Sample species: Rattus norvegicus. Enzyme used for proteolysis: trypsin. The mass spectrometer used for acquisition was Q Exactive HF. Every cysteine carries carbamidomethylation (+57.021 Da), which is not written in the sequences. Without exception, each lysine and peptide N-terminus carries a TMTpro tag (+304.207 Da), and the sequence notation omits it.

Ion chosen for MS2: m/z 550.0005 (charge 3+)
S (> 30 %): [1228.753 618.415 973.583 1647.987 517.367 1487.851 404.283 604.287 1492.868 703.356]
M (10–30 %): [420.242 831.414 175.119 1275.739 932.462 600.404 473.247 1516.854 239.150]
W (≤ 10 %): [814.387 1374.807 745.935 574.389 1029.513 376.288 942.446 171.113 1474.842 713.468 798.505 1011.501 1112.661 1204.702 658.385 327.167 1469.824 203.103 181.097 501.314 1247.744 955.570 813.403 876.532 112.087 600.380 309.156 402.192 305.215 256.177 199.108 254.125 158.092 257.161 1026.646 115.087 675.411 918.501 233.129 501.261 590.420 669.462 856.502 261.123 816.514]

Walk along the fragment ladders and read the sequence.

The precursor appears at m/z 550.0005 with charge 3+; its neutral mass is 1646.980 Da.

y series read C-terminus first; origin at water plus a proton (19.018):
y1 175.119: +156.101 = R
y 501.314: +326.195 = residues not identified by this step
y 600.380: +99.066 = V
y 713.468: +113.088 = L/I
y 876.532: +163.064 = Y
y 973.583: +97.051 = P
y 1228.753: +255.170 = possibly R + V (order not shown)
Delta mass, final y ion to intact peptide (MH+): 419.23 = D with the terminal +304.21

b series (read from the N-terminus; start 1.007, a proton):
b1 420.242: +419.235 = D with the terminal +304.21
b3 675.411: +255.169 = possibly R + V (order not shown)
b 1204.702: +529.291 = residues not identified by this step
b 1275.739: +71.037 = A
b 1374.807: +99.068 = V
Interval from the last b ion to the full peptide (MH+ less H2O): 255.17 = possibly R + V (order not shown)

Given the precursor mass, the b ion at 1204.702 and the y ion at 501.314 break bonds that are 57.02 apart: G
Given the precursor mass, the b ion at 1374.807 and the y ion at 175.119 break bonds that are 99.07 apart: V

Reading, N- to C-terminus: D{255.169}PYLVGAVVR (unresolved stretches are given as masses). L stands for leucine or isoleucine, which have the same mass.

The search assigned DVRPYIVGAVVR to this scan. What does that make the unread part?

255.169 = VR (calculated 255.170)
Peptide mass: 1646.979 Da (calculated).

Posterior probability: 0.99
Peak identities: immonium R-NH3 = 112.087, y1-NH3+ = 158.092, y1+ = 175.119, y2-H2O+ = 256.177, y2-NH3+ = 257.161, intact tag = 305.215, b1+ = 420.242, y5+ = 501.314, y6+ = 600.380, b3-NH3+ = 658.385, b3+ = 675.411, y7+ = 713.468, y8+ = 876.532, b5-NH3+ = 918.501, y9+ = 973.583, y10-NH3+ = 1112.661, b8+ = 1204.702, y11+ = 1228.753, a9+ = 1247.744, b9+ = 1275.739, b10+ = 1374.807, precursor+ = 1647.987